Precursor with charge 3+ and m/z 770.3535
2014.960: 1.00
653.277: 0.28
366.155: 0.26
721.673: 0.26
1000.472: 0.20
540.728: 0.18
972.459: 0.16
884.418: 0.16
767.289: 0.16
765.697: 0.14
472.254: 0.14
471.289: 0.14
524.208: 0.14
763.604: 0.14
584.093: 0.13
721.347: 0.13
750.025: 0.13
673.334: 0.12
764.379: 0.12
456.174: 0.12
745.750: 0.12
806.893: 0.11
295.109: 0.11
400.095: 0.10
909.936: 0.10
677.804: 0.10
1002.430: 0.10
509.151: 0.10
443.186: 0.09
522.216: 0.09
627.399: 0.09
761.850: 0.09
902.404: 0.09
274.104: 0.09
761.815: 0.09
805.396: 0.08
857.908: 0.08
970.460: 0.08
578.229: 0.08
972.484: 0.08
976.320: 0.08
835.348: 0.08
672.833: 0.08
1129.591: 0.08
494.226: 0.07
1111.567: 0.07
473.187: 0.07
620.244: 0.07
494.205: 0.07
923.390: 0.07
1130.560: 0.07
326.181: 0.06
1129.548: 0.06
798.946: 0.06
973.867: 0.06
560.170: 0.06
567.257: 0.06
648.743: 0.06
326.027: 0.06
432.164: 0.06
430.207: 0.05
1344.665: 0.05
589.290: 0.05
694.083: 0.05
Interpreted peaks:
- 471.289: y4
- 627.399: y5
- 472.254: y9++
- 1129.548: y11
- 1344.665: y13
- 672.833: y13++
- 857.908: y17++
- 972.459: y19++
- 2014.960: y20
- 295.109: b2
- 366.155: b3
- 494.205: b4
- 767.289: b7
- 1111.567: y11-H2O
- 578.229: b5-NH3
- 274.104: int. TGD
- 673.334: y13++ iso1
- 1130.560: y11 iso1
Candidates:
#1 FM[Oxidation]AQTGDPTNTGEGGSDRPNLK, 90%
Mods: oxidation on M2; Elemental formula: C94H149N29O37S; Error: -0.1 ppm; Matched intensity: 38%; Cleavages seen: 10 of 21; Organism: Caulobacter vibrioides; Measured neutral mass: 2308.039 Da; Stretches of unproven order: F1-M2, G6-D7, P8-T9, N10-T11, G12-E13, G14-D17, P19-K22

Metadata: The sample material stems from Caulobacter vibrioides NA1000. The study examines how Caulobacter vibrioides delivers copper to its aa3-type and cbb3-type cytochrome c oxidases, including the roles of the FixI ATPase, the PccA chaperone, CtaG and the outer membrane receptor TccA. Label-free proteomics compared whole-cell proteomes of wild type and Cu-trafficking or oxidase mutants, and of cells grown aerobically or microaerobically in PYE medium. Proteolysis was carried out with trypsin. The spectra were recorded on timsTOF Pro.